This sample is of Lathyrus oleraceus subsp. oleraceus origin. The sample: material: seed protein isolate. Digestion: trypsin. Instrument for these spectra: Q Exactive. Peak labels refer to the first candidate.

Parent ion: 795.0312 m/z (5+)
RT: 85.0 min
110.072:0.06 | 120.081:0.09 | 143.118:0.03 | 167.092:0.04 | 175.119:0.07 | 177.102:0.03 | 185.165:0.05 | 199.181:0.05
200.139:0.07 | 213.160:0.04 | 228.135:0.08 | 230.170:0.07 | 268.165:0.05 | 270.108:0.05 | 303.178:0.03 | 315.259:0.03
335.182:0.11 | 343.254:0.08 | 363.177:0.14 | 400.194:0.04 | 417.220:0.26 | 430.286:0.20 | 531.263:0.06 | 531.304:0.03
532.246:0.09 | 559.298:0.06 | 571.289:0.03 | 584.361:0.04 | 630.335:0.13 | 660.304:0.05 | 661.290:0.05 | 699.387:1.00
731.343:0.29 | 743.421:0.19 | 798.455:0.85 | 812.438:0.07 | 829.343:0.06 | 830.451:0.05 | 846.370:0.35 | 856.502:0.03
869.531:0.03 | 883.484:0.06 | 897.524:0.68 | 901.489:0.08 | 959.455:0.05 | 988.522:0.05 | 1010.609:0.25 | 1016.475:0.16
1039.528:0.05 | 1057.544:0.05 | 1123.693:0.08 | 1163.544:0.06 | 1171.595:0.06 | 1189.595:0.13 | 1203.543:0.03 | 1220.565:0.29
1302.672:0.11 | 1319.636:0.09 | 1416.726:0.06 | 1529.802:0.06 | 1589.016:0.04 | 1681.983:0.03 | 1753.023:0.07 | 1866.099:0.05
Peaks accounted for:
imm. H	110.072
imm. F	120.081
y1	175.119
int. VI-CO	185.165
int. NL-CO	200.139
int. VI	213.160
int. NL	228.135
tag ion	230.170
int. PVA	268.165
int. PGD	270.108
y2	303.178
a1	315.259
b1	343.254
int. PAGH	363.177
y3-NH3	400.194
y3	417.220
b2	430.286
y4	531.263
int. PAGHPV	559.298
b4	584.361
y5	660.304
b5	699.387
y6	731.343
b6	798.455
y7-NH3	829.343
y7	846.370
a7	869.531
b7	897.524
y8	959.455
b8	1010.609
y9	1016.475
b9	1123.693
y10	1163.544
y11-NH3	1203.543
y11	1220.565
y12	1319.636
b15	1681.983
b16	1753.023
b17	1866.099
Call: (tmt)-LSPGDVVIIPAGHPVAISASSNLNLVGFGIN(deam)AENNQR
Confidence: 75%
Other possibilities: (tmt)-LSPGDVVIIPAGHPVAISASSNLNLVGFGINAEN(deam)NQR, probability 20%
The fragments leave the site open.
Organism: Pisum sativum